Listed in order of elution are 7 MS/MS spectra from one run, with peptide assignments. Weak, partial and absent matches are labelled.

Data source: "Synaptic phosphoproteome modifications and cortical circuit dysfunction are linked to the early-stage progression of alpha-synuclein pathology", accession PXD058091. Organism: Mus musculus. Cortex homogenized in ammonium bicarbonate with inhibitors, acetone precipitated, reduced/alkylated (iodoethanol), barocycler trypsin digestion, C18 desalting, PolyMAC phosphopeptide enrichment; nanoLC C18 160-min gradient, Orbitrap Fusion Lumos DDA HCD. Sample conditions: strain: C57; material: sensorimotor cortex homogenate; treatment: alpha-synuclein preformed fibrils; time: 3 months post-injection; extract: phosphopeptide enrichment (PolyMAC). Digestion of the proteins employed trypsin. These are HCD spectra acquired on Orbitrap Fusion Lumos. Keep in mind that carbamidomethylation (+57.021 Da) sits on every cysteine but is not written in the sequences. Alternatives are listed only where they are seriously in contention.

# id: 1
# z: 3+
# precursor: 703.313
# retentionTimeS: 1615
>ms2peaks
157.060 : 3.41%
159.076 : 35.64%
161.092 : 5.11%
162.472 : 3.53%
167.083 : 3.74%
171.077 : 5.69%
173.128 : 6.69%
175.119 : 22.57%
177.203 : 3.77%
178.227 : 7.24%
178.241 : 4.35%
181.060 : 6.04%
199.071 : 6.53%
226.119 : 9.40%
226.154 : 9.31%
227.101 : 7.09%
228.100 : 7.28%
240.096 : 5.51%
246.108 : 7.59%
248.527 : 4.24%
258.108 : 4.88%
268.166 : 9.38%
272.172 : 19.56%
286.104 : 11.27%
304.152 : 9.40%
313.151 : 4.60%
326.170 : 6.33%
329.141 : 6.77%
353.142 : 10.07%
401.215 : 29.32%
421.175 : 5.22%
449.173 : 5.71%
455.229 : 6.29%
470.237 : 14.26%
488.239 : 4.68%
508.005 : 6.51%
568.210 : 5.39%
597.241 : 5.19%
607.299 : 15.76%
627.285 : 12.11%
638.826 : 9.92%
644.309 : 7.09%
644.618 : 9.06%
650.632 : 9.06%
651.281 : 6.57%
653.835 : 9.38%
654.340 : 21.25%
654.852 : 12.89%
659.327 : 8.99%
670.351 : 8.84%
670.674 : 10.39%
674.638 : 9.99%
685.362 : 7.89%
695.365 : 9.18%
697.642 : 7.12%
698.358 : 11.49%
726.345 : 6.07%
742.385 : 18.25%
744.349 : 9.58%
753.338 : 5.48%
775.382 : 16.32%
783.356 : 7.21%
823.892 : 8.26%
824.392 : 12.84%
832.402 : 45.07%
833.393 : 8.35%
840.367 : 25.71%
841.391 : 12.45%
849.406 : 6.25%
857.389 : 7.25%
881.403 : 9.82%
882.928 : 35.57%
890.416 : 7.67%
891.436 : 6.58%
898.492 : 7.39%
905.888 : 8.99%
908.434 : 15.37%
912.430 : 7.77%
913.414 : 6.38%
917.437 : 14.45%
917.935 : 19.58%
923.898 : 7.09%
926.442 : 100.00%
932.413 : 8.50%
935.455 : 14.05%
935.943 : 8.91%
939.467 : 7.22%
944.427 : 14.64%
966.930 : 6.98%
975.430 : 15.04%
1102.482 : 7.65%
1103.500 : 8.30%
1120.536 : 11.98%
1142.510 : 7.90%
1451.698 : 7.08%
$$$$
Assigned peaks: 175.119 is y1 +R, 401.215 is y3 +PE, 568.210 is y4 +S(+79.97), 353.142 is y5 2+ +H, 744.349 is y12 2+, 975.430 is y16 2+, 159.076 is b2 +SA, 246.108 is b3 +S, 890.416 is b8, 1102.482 is b10 +PD, 470.237 is y4-H3PO4, 607.299 is y5-H3PO4, 304.152 is y5-H3PO4 2+, 1120.536 is y10-H3PO4, 638.826 is y11-H3PO4 2+, 695.365 is y12-H3PO4 2+, 775.382 is y13-H3PO4 2+, 832.402 is y14-H3PO4 2+, 882.928 is y15-H3PO4 2+, 926.442 is y16-H3PO4 2+, 228.100 is b3-H2O, 329.141 is b4-H2O, 697.642 is precursor-NH3 3+, 227.101 is int. PE
Call: SASTNCLRPDTSLHS(+79.97)PER
Reliability: almost certain
Also possible: none close

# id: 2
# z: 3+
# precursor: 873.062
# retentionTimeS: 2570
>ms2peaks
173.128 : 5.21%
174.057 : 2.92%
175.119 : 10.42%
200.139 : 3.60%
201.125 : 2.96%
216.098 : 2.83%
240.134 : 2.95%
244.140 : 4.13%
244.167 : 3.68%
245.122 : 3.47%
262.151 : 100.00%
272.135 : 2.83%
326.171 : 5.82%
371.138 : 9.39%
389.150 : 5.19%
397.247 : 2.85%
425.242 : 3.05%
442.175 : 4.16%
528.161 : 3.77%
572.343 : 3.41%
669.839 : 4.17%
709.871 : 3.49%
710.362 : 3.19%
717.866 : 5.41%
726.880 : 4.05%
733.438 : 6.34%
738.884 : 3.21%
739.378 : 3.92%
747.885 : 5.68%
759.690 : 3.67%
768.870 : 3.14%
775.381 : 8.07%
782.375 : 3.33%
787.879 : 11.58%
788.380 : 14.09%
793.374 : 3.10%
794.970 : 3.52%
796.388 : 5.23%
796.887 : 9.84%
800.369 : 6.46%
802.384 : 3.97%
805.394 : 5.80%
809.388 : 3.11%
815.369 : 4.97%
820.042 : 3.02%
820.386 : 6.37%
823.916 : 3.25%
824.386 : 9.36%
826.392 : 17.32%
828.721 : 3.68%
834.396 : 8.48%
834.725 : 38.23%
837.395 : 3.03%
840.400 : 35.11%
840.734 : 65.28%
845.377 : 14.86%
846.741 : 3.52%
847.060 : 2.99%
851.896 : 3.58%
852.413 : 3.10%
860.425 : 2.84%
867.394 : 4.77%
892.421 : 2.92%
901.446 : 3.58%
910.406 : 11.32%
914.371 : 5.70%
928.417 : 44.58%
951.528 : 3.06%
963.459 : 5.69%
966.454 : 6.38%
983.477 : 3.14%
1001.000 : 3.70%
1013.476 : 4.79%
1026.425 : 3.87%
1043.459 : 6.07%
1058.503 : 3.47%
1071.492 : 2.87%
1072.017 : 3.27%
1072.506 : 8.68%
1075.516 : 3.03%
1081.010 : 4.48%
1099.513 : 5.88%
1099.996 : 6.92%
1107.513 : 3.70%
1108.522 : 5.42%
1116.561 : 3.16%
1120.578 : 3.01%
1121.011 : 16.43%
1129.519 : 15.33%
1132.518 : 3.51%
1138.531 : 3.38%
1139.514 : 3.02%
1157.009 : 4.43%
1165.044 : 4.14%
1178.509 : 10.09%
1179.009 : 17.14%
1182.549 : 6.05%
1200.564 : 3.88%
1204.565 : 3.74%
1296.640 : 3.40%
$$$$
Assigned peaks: 175.119 is y1 +R, 262.151 is y2 +S, 928.417 is y8, 1043.459 is y9 +D, 174.057 is b1 +(+42.01)-M, 389.150 is b3 +NT, 800.369 is b7, 787.879 is b13 2+, 845.377 is b14 2+ +D, 1121.011 is b19 2+, 1178.509 is b20 2+ +D, 244.140 is y2-H2O, 245.122 is y2-NH3, 910.406 is y8-H2O, 1026.425 is y9-NH3, 768.870 is y13-NH3 2+, 860.425 is y15-H3PO4 2+, 1116.561 is y20-H3PO4 2+, 1157.009 is y20-NH3 2+, 371.138 is b3-H2O, 442.175 is b4-H2O, 782.375 is b7-H2O, 966.454 is b9-H3PO4, 738.884 is b13-H3PO4 2+, 796.388 is b14-H3PO4 2+, 1072.017 is b19-H3PO4 2+, 1129.519 is b20-H3PO4 2+, 840.400 is precursor-H3PO4 3+, 867.394 is precursor-NH3 3+, 216.098 is int. NT, 272.135 is int. RD, 788.380 is b13 2+ M+1, 796.887 is b14-H3PO4 2+ M+1, 840.734 is precursor-H3PO4 3+ M+1, 1179.009 is b20 2+ M+1
Call: (+42.01)-MNTAPSRPS(+79.97)PTRRDPYSFGDSR
Reliability: more likely than not
Also possible: (+42.01)-MNTAPSRPSPT(+79.97)RRDPYSFGDSR - less likely
The doubt is over which residue is modified.

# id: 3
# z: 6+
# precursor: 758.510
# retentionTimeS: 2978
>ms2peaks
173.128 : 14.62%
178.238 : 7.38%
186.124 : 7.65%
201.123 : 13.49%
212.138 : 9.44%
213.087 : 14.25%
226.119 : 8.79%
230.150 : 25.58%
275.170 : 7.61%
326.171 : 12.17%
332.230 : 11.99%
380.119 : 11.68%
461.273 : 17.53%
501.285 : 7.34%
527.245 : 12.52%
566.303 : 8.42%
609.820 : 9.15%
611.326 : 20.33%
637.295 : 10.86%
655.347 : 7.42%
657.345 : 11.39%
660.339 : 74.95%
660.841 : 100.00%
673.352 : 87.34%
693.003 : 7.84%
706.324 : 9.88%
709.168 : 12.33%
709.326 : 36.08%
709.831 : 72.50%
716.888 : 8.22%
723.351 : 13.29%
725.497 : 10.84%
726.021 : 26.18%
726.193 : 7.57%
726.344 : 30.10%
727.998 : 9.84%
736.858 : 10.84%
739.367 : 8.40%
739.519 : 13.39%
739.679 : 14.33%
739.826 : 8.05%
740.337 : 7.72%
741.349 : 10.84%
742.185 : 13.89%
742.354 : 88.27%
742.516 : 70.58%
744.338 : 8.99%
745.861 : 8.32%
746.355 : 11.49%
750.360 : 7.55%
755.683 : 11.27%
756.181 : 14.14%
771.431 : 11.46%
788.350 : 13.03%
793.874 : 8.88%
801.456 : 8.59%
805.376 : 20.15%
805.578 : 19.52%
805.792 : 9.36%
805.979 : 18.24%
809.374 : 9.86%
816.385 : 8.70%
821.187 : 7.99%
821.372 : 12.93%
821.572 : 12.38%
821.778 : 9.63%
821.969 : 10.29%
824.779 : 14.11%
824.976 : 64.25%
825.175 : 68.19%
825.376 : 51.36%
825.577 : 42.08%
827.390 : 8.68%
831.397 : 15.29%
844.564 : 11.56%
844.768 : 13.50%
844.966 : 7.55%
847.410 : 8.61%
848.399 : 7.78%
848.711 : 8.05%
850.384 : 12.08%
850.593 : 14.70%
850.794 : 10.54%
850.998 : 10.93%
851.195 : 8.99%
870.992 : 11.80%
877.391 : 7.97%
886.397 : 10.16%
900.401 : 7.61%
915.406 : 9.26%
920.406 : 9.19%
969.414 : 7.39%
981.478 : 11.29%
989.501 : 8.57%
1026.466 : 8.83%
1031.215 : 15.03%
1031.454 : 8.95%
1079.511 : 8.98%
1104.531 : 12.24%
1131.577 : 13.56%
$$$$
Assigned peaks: 332.230 is y3 +GKK, 461.273 is y4 +E, 673.352 is y6 +PD, 801.456 is y7 +K, 501.285 is y9 2+ +SL, 727.998 is y19 3+, 201.123 is b2 +VT, 655.347 is y6-H2O, 173.128 is a2, 742.185 is precursor-H3PO4 6+
Call: VTKPDLVHQEAVDKEES(+79.97)YESSGEHES(+79.97)LTMESLKPDEGKK
Reliability: less likely
Also possible: VTKPDLVHQEAVDKEES(+79.97)YESSGEHESLT(+79.97)MESLKPDEGKK - less likely; VTKPDLVHQEAVDKEESYES(+79.97)SGEHES(+79.97)LTMESLKPDEGKK - less likely; VTKPDLVHQEAVDKEES(+79.97)YES(+79.97)SGEHESLTMESLKPDEGKK - less likely
The doubt is over which residue is modified.

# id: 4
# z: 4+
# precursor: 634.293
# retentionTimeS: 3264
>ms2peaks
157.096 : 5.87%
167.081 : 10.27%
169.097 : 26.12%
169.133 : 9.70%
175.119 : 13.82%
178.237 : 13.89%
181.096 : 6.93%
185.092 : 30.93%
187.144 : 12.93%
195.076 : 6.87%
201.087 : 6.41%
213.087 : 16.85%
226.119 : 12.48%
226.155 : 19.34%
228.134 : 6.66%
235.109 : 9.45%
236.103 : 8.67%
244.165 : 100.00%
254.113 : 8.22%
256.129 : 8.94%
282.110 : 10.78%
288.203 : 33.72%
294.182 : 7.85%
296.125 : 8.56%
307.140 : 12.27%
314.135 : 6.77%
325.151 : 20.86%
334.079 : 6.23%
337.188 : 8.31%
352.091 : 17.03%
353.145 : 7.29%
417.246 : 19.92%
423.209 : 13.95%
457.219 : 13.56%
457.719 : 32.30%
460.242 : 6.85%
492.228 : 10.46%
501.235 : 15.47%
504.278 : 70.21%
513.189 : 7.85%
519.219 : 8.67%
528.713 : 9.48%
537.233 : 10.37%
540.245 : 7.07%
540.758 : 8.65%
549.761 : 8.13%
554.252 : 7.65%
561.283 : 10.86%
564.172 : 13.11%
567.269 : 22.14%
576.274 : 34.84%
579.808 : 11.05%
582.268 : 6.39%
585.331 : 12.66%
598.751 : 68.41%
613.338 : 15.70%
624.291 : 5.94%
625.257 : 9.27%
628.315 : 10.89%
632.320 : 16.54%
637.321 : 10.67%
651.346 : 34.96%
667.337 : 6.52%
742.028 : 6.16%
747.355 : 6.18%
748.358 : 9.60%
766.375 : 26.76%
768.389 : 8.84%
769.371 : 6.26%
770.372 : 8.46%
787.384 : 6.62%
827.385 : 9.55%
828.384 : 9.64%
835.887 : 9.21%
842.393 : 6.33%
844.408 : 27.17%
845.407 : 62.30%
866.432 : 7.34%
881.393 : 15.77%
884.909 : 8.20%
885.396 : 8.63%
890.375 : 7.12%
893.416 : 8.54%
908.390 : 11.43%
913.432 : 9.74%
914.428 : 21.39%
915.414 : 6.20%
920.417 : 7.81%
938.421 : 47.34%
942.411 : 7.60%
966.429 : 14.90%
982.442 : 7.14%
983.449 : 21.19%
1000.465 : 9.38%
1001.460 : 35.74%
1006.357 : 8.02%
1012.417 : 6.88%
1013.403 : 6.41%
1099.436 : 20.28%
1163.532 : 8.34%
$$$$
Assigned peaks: 175.119 is y1 +R, 288.203 is y2 +L, 417.246 is y3 +E, 504.278 is y4 +S, 651.346 is y5 +F, 766.375 is y6 +D, 881.393 is y7 +D, 938.421 is y8 +G, 1163.532 is y10 +PQ, 582.268 is y10 2+, 213.087 is b2 +DP, 314.135 is b3 +T, 942.411 is b16 2+, 748.358 is y6-H2O, 920.417 is y8-H2O, 195.076 is b2-H2O, 296.125 is b3-H2O, 637.321 is b11-H3PO4 2+, 893.416 is b16-H3PO4 2+, 185.092 is a2, 554.252 is int. CQHK
Call: DPTLCQHKPLT(+79.97)PQGDDFSELR
Reliability: highly likely
Also possible: none close

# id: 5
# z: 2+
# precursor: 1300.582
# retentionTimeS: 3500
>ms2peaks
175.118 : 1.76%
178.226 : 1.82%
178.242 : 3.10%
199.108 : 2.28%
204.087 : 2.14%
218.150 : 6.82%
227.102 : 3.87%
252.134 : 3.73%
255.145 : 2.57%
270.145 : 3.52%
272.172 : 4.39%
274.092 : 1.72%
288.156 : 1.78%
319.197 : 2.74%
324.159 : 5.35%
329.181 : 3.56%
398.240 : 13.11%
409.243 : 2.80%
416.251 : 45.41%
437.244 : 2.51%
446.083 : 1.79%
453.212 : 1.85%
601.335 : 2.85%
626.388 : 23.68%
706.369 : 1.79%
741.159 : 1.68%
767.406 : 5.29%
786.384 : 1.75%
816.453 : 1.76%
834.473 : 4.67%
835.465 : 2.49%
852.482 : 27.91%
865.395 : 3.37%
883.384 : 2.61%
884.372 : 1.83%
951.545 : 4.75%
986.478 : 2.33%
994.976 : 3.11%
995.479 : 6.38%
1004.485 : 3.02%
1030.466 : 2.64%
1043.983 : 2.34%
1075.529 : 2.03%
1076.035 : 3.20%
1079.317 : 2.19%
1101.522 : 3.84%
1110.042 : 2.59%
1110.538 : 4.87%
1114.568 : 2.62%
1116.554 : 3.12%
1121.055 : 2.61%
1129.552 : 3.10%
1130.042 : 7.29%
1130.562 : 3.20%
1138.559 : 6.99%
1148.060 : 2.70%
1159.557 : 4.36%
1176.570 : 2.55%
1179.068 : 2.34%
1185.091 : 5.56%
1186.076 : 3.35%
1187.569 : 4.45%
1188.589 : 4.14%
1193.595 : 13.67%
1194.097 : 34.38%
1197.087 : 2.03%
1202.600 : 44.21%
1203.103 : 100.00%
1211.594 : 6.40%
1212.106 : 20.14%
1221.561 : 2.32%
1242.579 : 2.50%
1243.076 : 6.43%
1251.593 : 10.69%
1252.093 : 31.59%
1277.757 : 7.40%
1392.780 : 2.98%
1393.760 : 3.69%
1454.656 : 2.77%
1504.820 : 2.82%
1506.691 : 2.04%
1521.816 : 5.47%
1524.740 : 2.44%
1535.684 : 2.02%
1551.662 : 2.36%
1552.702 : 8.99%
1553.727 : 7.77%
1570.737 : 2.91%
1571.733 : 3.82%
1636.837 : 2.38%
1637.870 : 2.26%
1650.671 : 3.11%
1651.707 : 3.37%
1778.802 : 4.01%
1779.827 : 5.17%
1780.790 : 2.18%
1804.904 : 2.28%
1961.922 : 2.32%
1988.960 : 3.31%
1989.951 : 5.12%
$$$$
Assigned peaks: 218.150 is y2 +AK, 319.197 is y3 +T, 416.251 is y4 +P, 626.388 is y6 +PL, 852.482 is y8 +PE, 951.545 is y9 +V, 1277.757 is y12 +RGL, 1392.780 is y13 +D, 1521.816 is y14 +E, 1636.837 is y15 +D, 1079.317 is b9, 398.240 is y4-H2O, 834.473 is y8-H2O, 835.465 is y8-NH3, 1504.820 is y14-NH3, 1075.529 is y20-H3PO4 2+, 255.145 is b3-H3PO4, 1551.662 is b14-H3PO4, 1650.671 is b15-H3PO4, 1043.983 is b19-H3PO4 2+, 1251.593 is precursor-H3PO4 2+, 252.134 is int. PTA-H2O, 270.145 is int. PTA, 409.243 is int. PLPT, 1076.035 is y20-H3PO4 2+ M+1
Call: KGS(+79.97)S(+79.97)EESVDEDRGLVPEPLPTAK
Reliability: more likely than not
Also possible: KGS(+79.97)SEES(+79.97)VDEDRGLVPEPLPTAK - less likely
The doubt is over which residue is modified.

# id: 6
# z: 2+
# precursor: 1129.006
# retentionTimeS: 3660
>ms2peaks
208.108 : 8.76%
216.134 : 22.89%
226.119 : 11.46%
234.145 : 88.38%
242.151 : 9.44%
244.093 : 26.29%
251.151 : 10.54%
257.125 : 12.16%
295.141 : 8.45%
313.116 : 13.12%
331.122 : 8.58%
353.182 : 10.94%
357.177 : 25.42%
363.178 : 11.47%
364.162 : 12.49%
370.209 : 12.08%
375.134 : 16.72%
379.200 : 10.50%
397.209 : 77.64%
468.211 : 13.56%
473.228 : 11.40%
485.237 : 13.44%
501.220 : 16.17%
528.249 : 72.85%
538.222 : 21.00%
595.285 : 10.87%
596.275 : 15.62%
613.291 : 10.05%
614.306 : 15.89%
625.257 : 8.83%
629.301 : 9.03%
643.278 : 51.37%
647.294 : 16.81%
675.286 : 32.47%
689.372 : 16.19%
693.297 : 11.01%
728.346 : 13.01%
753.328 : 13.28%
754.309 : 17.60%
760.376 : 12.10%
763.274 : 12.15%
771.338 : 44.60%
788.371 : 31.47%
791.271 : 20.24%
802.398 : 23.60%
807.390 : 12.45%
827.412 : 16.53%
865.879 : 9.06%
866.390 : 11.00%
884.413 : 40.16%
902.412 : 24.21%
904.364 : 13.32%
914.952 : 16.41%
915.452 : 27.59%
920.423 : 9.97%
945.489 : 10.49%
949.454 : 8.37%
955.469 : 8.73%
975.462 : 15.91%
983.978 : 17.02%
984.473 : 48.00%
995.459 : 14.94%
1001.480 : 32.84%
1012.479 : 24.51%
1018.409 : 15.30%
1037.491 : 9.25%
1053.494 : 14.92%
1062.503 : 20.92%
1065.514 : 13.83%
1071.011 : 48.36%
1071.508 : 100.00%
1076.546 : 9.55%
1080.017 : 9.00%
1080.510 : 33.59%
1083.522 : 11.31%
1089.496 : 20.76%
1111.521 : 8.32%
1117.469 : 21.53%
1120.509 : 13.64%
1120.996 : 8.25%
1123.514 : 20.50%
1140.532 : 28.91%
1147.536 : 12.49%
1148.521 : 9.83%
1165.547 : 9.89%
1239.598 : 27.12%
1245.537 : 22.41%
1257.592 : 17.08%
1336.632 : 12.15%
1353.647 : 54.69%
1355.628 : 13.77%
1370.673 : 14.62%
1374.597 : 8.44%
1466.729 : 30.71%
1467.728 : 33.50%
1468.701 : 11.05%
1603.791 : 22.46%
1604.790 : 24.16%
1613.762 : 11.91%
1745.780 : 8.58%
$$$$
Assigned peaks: 234.145 is y2 +SK, 397.209 is y3 +Y, 528.249 is y4 +M, 643.278 is y5 +D, 771.338 is y6 +Q, 884.413 is y7 +L, 1012.479 is y8 +Q, 1140.532 is y9 +Q, 1239.598 is y10 +V, 1353.647 is y11 +N, 1466.729 is y12 +L, 1603.791 is y13 +H, 802.398 is y13 2+, 914.952 is y15 2+ +PQ, 791.271 is b7, 904.364 is b8 +L, 1018.409 is b9 +N, 1117.469 is b10 +V, 1245.537 is b11 +Q, 216.134 is y2-H2O, 379.200 is y3-H2O, 625.257 is y5-H2O, 753.328 is y6-H2O, 754.309 is y6-NH3, 995.459 is y8-NH3, 1123.514 is y9-NH3, 1336.632 is y11-NH3, 949.454 is y16-H3PO4 2+, 244.093 is b3-H2O, 331.122 is b4-H3PO4, 693.297 is b7-H3PO4, 920.423 is b9-H3PO4, 1147.536 is b11-H3PO4, 763.274 is a7, 1080.017 is precursor-H3PO4 2+, 226.119 is int. PQ, 242.151 is int. QL, 251.151 is int. HL, 257.125 is int. QQ, 357.177 is int. LQD, 363.178 is int. PQH, 370.209 is int. QQL, 375.134 is int. QDM, 485.237 is int. QLQD, 689.372 is int. PQHLNV, 915.452 is y15 2+ M+1, 1467.728 is y12 M+1, 1604.790 is y13 M+1
Call: SSSS(+79.97)PQHLNVQQLQDMYSK
Reliability: more likely than not
Also possible: SSS(+79.97)SPQHLNVQQLQDMYSK - less likely; SS(+79.97)SSPQHLNVQQLQDMYSK - less likely
The doubt is over which residue is modified.

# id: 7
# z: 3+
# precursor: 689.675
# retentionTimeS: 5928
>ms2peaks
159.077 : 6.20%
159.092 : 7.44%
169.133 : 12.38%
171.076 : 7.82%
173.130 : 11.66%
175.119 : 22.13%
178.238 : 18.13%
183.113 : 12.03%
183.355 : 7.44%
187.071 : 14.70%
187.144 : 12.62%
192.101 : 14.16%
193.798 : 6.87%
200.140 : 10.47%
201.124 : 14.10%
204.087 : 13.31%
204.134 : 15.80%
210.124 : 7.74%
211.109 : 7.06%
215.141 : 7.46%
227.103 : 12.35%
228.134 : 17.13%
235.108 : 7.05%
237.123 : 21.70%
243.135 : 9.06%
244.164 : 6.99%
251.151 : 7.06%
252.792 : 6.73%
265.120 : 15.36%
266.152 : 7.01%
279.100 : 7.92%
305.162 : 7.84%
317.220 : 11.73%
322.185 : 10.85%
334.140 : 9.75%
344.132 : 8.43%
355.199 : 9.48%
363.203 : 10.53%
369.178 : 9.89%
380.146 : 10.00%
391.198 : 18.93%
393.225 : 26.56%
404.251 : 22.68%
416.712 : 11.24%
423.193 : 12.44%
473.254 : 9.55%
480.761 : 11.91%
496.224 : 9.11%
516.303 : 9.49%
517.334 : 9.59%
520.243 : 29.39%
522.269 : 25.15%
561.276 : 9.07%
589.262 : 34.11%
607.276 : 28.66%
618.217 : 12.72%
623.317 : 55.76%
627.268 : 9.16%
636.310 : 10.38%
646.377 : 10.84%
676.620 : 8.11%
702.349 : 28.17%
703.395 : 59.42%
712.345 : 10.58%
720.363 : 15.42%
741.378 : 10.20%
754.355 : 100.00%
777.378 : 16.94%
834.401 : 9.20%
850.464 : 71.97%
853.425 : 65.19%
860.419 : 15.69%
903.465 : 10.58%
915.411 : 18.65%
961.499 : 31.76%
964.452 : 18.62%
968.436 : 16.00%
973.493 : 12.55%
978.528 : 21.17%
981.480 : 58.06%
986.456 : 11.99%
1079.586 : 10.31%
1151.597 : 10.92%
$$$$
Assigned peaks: 204.134 is y2 +GK, 317.220 is y3 +L, 404.251 is y4 +S, 517.334 is y5 +L, 646.377 is y6 +E, 703.395 is y7 +G, 850.464 is y8 +F, 978.528 is y9 +Q, 618.217 is b5, 961.499 is y9-NH3, 480.761 is y9-H2O 2+, 391.198 is b4-H3PO4, 520.243 is b5-H3PO4, 607.276 is b6-H3PO4, 720.363 is b7-H3PO4, 777.378 is b8-H3PO4, 334.140 is int. FGE
Call: (-17.03)-QLS(+79.97)PESLGTLQFGELSLGK
Reliability: almost certain
Also possible: none close
Probably co-isolated: YTSALTYDAVQVMTEAFR (3+, m/z 689.34): 175.119 is y1, 265.120 is b2, 322.185 is y2, 393.225 is y3, 522.269 is y4, 623.317 is y5, 754.355 is y6, 853.425 is y7, 915.411 is b8, 981.480 is y8